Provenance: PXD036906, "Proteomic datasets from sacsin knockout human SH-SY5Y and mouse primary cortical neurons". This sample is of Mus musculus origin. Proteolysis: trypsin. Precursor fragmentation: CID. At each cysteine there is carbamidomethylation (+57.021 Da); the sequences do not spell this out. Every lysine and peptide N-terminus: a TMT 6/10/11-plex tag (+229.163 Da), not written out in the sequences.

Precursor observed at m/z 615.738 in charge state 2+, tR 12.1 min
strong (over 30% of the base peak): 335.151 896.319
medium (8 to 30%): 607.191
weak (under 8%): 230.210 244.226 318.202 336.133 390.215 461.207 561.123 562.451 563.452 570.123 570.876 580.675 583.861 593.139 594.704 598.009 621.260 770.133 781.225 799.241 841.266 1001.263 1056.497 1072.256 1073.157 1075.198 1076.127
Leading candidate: CACCDCR
Match confidence: 0.90
PTMs: only the fixed ones | Calculated mass: 1229.4613 Da | Share of listed intensity explained: 74% | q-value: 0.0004 | Observed mass: 1229.461 Da | Residues whose order the peaks leave open: A2-C3, C4-D5, C6-R7
Fragment assignments:
| m/z | ion |
|---|---|
| 335.151 | y2 |
| 841.266 | y6 |
| 621.260 | b3 |
| 896.319 | b5 |